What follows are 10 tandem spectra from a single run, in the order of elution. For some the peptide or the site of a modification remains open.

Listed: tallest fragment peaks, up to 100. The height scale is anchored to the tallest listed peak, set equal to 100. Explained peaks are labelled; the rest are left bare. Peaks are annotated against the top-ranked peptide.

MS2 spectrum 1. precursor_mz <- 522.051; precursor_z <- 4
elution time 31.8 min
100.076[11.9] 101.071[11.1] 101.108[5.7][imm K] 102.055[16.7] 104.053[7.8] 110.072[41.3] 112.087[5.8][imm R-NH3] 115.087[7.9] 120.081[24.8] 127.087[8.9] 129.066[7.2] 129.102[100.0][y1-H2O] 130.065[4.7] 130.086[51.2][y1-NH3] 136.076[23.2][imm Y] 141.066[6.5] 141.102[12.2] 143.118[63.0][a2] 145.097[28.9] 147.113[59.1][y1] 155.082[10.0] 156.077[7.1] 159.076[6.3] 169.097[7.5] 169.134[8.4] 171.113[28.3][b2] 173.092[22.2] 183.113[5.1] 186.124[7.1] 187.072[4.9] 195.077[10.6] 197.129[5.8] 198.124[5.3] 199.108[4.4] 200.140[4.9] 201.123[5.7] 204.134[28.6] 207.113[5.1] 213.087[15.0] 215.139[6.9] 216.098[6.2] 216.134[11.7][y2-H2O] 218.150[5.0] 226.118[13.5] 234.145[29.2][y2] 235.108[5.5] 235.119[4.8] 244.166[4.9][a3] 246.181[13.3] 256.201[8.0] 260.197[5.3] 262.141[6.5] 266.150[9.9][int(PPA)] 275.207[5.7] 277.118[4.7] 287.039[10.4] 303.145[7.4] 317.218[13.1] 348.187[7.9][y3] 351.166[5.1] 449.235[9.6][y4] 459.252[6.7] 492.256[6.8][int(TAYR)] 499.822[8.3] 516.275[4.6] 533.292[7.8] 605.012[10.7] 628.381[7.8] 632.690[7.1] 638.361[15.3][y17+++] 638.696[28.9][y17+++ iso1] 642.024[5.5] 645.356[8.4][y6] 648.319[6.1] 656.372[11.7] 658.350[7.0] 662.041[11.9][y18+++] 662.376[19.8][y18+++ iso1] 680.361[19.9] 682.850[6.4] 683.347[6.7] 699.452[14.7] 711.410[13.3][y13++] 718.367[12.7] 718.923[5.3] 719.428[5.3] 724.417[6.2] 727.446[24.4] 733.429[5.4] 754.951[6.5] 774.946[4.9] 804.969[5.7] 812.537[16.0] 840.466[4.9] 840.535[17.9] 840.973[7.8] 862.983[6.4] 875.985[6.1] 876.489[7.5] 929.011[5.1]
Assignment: VATAYRPPALRNKPVTNSK with an M+2 precursor (0.90)

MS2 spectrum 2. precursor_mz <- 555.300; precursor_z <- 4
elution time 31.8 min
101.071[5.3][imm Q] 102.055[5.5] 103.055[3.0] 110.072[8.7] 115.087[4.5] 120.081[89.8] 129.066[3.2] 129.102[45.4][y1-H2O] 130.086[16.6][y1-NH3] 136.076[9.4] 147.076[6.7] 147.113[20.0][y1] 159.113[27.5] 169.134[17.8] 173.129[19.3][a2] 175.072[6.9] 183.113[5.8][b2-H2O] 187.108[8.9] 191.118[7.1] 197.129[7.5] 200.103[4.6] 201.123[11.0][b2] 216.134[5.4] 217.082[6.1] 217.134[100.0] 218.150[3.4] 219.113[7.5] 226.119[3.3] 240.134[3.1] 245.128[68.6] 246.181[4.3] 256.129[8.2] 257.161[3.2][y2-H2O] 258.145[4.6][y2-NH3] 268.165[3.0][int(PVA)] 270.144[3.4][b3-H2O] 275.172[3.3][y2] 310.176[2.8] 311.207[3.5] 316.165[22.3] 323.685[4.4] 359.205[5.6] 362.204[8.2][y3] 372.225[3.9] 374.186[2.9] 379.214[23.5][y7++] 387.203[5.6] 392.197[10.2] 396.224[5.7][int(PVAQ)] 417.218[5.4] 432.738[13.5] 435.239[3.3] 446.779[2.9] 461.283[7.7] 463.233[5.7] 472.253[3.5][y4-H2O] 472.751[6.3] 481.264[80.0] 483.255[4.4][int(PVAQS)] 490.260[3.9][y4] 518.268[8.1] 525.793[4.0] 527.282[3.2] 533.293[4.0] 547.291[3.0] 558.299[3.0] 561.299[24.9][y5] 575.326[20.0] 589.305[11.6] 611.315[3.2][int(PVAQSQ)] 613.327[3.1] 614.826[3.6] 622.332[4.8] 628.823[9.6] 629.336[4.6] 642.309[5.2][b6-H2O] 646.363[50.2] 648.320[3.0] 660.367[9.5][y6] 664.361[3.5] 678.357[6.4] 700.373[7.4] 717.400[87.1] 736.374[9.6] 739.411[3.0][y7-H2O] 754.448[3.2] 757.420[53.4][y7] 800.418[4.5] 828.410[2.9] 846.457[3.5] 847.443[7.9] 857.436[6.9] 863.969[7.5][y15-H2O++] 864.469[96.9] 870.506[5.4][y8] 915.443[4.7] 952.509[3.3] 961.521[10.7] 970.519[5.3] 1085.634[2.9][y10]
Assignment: ISSVSE[+57.0215]VMKDSKLPVAQSQK (0.30); alternatively [+57.0215]-ISSVSEVMKDSKLPVAQSQK (0.10); alternatively ISSVSEVMKD[+57.0215]SKLPVAQSQK (0.10); alternatively ISSVSEVMK[+57.0215]DSKLPVAQSQK (0.10)
These differ only in where the modification sits.

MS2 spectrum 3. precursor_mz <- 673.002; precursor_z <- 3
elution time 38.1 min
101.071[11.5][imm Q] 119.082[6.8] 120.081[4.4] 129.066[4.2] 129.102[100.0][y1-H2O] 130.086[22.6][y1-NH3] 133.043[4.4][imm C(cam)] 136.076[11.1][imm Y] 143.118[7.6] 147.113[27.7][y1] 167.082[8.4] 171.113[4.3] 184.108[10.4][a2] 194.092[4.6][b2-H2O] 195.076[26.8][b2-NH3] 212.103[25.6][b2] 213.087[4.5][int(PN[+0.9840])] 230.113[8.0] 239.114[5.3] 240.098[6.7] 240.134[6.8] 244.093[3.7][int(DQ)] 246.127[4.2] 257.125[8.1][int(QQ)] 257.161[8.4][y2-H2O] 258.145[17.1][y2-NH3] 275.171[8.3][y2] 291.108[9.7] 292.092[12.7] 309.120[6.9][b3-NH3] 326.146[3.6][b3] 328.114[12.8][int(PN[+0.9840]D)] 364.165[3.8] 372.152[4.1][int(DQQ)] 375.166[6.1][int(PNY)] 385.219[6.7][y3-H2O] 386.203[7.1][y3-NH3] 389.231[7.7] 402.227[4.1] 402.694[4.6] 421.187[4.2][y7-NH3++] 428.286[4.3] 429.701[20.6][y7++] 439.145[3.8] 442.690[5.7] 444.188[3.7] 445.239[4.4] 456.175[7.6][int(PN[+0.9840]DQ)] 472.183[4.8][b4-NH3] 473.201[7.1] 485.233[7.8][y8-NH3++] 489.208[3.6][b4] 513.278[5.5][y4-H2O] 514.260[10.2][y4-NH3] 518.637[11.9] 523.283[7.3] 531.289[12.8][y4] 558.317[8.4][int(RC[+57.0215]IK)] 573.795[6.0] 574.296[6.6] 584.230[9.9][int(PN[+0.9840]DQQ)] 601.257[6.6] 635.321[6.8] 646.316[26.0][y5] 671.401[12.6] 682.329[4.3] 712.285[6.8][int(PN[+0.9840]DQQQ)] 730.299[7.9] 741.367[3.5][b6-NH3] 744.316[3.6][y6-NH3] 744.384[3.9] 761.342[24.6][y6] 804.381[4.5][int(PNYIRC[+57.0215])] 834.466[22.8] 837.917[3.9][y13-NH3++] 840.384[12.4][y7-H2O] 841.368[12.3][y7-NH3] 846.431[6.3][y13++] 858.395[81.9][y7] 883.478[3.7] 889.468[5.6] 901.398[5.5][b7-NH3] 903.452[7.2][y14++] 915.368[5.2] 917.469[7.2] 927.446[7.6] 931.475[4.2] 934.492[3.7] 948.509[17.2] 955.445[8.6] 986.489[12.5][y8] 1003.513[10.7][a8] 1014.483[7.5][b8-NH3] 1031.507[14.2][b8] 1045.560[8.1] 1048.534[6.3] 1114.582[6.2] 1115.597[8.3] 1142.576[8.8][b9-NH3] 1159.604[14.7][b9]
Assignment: NPNYIRC[+57.0215]IKPN[+0.9840]DQQQK (0.98)

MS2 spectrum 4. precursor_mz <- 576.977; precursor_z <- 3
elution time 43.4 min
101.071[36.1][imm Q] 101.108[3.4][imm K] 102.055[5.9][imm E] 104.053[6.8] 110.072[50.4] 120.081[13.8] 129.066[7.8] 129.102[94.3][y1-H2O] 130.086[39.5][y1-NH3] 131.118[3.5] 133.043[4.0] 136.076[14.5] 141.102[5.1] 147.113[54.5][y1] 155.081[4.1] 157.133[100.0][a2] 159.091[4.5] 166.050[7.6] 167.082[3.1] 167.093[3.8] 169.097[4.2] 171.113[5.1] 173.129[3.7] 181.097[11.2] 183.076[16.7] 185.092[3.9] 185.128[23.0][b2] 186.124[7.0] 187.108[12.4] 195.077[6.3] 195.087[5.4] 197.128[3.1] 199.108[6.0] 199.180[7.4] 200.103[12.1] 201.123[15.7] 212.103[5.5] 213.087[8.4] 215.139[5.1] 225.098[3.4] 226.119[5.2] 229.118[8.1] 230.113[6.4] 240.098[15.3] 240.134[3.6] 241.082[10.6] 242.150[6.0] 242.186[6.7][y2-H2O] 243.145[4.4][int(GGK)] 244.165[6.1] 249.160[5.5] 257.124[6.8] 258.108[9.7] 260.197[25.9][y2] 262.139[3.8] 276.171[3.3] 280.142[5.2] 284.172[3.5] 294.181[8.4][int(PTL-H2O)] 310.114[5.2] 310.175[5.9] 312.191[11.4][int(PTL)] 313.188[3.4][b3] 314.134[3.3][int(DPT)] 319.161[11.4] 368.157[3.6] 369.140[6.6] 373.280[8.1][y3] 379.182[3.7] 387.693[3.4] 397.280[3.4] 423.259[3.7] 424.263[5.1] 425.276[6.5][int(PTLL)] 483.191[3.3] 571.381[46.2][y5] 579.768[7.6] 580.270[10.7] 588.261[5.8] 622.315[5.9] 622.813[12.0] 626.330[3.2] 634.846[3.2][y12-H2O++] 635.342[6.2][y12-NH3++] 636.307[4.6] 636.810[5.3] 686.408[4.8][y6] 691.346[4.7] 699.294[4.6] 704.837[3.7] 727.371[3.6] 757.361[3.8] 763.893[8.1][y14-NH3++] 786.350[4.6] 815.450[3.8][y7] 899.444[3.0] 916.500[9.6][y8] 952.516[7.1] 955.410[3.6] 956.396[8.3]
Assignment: ALQEQGGKTEDPTLLK with an M+1 precursor (0.98)

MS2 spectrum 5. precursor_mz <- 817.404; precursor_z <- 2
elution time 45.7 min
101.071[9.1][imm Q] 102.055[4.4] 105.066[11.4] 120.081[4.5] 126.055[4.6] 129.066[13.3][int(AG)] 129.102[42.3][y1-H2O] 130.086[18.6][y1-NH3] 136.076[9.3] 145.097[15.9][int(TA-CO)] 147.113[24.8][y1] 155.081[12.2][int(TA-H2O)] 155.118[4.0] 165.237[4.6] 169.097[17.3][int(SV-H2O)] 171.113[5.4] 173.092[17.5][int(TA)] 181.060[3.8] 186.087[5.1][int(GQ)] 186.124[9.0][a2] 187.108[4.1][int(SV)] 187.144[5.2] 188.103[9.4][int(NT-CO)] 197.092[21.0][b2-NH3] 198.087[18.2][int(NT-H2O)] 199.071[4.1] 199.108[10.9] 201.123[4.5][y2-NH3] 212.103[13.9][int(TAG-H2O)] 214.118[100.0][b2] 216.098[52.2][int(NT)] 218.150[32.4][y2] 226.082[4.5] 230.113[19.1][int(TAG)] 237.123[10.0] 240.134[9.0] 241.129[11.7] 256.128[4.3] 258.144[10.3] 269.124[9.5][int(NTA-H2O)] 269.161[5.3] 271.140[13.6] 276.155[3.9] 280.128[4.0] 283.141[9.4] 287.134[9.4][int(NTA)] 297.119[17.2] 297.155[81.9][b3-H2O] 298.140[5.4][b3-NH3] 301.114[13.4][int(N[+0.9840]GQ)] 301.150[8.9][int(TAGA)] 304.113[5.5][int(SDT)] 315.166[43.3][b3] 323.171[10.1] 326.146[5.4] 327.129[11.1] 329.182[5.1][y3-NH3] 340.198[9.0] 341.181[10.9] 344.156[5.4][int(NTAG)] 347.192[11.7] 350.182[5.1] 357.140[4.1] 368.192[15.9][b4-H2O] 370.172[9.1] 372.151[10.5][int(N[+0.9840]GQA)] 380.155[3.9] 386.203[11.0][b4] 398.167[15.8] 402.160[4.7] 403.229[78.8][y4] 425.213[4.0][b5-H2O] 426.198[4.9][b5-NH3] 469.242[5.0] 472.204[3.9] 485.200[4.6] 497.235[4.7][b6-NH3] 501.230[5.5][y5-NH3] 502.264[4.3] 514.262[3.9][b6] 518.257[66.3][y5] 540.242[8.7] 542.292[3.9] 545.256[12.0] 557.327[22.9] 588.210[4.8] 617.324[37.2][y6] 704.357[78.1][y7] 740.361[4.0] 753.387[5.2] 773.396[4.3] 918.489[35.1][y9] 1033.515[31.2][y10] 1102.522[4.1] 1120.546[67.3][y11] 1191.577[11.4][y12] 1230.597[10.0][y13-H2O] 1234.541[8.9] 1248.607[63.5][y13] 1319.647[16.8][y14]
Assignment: VNTAGASDTLSVN[+0.9840]GQAK (0.99)

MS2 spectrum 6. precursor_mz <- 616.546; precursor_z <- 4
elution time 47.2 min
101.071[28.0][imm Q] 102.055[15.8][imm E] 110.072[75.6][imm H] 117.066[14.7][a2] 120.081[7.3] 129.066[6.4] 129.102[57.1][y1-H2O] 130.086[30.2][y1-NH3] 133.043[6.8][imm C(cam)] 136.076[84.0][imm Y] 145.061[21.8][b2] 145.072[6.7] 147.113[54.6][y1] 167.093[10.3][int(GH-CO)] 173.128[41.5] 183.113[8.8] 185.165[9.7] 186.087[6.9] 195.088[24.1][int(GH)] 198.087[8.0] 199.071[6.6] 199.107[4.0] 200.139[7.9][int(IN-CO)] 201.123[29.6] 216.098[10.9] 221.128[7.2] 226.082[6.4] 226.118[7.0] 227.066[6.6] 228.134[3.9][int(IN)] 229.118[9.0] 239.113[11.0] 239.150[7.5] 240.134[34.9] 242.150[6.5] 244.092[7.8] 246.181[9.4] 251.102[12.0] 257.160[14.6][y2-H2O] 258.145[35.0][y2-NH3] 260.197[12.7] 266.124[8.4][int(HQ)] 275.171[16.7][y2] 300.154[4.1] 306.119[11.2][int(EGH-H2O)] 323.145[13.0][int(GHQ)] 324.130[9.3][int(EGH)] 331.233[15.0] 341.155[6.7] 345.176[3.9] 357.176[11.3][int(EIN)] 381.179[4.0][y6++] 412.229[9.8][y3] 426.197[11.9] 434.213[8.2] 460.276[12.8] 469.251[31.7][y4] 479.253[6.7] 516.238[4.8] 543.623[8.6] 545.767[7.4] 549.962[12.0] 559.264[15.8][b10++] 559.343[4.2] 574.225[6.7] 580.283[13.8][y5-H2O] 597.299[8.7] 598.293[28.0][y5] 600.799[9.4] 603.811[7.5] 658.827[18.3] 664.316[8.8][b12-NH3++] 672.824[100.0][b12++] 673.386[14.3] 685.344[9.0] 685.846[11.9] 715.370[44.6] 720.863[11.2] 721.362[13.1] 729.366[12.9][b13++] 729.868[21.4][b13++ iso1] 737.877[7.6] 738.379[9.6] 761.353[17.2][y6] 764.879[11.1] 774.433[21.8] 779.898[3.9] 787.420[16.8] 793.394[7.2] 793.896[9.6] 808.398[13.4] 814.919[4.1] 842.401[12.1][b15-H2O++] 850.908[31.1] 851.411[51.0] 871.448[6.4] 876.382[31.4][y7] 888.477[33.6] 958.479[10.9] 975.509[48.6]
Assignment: GSC[+57.0215]SRAVNREINLQ[+0.9840]DYEGHQK with an M+1 precursor (0.45); alternatively GSC[+57.0215]SRAVNREINLQDYEGHQK with an M+2 precursor (0.40)
A deamidated peptide is hard to tell from a heavier isotope of the unmodified one.

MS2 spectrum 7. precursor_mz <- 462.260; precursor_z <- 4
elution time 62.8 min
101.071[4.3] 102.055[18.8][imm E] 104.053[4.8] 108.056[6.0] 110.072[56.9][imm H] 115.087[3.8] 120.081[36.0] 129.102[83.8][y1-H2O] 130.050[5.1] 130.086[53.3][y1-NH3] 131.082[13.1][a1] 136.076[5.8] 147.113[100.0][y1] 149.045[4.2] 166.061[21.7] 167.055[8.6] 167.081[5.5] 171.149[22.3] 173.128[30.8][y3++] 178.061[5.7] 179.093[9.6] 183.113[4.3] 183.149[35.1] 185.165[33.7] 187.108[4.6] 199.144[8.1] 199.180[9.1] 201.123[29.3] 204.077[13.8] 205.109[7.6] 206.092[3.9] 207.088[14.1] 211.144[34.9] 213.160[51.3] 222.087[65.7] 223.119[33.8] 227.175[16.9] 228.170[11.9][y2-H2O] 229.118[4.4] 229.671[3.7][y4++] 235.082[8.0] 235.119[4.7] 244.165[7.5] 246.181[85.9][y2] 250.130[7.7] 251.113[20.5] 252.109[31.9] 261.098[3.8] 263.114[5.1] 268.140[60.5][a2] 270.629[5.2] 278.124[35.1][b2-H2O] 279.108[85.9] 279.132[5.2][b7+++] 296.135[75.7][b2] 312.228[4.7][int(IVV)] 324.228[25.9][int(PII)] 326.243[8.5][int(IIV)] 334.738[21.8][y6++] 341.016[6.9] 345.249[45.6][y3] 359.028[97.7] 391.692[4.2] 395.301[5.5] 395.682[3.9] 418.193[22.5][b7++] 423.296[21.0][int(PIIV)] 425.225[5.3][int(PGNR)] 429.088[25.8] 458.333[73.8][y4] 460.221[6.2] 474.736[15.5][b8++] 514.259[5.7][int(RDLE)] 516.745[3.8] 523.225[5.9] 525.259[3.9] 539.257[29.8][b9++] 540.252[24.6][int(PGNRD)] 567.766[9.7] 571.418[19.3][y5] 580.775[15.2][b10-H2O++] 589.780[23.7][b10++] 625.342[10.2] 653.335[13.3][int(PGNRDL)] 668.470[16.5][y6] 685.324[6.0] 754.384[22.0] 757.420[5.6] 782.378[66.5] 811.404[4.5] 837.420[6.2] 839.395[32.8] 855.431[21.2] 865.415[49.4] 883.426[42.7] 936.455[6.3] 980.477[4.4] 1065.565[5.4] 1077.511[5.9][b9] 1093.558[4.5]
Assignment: [+57.0215]-THPGNRDLETPIIVVK (0.40); alternatively TH[+57.0215]PGNRDLETPIIVVK (0.35)
These differ only in where the modification sits.

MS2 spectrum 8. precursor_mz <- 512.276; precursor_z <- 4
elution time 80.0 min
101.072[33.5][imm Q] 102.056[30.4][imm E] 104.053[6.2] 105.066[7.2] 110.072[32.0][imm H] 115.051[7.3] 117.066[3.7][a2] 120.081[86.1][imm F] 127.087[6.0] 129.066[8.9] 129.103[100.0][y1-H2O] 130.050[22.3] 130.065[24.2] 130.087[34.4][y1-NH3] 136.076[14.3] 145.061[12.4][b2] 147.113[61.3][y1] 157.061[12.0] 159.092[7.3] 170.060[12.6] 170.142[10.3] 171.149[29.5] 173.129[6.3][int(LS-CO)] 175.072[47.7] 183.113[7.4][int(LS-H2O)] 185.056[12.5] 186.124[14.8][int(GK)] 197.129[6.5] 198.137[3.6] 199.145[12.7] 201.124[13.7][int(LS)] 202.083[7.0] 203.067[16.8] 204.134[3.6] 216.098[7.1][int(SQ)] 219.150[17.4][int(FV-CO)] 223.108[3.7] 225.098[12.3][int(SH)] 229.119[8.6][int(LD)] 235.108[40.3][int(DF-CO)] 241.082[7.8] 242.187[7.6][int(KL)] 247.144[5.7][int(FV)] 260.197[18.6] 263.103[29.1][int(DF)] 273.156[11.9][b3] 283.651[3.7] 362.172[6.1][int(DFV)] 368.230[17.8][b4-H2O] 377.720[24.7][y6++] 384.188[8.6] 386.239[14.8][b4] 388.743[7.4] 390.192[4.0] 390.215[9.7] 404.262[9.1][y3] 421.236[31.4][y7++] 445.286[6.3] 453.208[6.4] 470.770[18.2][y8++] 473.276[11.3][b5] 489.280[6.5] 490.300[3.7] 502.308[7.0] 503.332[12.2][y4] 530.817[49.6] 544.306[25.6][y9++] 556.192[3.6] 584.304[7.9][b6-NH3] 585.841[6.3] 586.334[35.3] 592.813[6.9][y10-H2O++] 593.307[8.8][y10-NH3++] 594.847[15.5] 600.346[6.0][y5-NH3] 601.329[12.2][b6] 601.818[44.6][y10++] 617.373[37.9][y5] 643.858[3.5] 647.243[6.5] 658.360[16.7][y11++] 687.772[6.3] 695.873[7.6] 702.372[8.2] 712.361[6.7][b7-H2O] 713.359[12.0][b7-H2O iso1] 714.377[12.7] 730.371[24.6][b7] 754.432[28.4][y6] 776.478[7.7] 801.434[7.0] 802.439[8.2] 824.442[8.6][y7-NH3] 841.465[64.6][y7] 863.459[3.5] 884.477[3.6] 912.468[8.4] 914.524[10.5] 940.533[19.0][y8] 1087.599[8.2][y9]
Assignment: SGKLSQELDFVSHNVRTK with an M+1 precursor (0.99)

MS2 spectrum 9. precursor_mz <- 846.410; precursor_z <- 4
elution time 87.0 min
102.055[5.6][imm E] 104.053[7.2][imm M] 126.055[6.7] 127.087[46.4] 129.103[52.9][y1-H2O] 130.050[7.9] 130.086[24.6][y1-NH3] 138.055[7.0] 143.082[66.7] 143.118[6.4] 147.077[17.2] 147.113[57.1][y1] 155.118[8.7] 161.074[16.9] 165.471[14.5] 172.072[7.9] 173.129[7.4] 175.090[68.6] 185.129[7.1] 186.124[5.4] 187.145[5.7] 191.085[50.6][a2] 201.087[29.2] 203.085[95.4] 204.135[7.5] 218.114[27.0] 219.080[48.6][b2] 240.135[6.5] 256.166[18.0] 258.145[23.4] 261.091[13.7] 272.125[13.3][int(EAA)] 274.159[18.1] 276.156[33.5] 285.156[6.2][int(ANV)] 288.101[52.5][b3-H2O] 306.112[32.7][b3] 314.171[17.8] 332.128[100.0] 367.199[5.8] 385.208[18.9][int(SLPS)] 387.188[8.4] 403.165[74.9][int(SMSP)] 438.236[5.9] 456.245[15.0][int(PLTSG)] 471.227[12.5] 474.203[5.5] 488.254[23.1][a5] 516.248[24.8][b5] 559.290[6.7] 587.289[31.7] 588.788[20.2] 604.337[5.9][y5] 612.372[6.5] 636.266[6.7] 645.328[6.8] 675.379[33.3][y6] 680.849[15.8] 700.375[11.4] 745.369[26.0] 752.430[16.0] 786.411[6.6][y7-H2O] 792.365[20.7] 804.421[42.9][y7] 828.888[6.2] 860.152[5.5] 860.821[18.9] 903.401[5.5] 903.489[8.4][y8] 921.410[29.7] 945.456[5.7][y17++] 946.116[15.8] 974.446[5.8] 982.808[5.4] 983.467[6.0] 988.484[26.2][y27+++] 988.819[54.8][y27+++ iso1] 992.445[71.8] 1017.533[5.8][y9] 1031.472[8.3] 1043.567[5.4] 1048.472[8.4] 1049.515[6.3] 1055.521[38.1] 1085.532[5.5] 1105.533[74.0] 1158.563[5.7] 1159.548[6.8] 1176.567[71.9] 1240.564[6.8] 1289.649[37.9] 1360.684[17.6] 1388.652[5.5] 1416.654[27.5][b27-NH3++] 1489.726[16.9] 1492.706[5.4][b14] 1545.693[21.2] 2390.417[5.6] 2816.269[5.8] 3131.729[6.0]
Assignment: SMSLPSYRPLTSGDNRESMSPANVEAARETK with an M+1 precursor (0.90)

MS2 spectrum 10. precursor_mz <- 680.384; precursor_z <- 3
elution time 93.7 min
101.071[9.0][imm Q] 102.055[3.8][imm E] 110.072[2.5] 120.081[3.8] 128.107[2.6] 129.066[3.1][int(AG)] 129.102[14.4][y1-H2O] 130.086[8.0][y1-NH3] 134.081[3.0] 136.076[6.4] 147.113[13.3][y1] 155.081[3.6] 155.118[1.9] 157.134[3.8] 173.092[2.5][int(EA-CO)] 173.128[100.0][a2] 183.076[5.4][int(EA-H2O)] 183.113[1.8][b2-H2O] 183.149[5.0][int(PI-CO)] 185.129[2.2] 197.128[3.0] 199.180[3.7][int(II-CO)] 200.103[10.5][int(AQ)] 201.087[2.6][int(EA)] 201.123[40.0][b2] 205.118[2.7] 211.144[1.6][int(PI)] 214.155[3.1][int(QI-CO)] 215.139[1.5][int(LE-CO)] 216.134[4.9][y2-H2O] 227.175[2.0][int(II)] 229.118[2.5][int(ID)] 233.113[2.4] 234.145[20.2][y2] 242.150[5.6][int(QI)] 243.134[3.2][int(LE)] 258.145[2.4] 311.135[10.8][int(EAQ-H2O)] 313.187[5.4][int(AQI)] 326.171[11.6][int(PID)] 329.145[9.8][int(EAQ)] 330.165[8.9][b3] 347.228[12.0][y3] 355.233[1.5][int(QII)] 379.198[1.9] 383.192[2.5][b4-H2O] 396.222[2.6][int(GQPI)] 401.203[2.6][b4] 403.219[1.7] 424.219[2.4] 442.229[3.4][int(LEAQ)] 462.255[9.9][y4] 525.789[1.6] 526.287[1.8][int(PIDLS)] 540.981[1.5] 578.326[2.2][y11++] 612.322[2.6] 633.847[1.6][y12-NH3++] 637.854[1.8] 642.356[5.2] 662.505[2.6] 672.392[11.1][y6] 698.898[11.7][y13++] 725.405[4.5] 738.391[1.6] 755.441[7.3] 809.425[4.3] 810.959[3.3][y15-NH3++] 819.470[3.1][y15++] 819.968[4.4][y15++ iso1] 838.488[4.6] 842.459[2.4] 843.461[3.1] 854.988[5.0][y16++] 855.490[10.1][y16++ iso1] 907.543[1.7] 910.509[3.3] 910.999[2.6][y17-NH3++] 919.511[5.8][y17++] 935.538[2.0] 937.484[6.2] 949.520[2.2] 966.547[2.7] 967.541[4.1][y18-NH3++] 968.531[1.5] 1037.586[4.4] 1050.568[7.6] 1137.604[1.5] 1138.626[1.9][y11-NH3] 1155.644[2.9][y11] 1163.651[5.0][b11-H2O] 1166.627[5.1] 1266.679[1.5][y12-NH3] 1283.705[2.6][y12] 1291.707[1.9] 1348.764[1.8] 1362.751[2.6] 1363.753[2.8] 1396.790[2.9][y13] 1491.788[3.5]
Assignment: SLEAQIIQARAGQPIDLSK with an M+1 precursor (0.99)

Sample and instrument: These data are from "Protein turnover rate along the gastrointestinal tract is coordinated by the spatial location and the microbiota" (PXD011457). Sample from Mus musculus. The proteins were cleaved with trypsin. These are HCD spectra.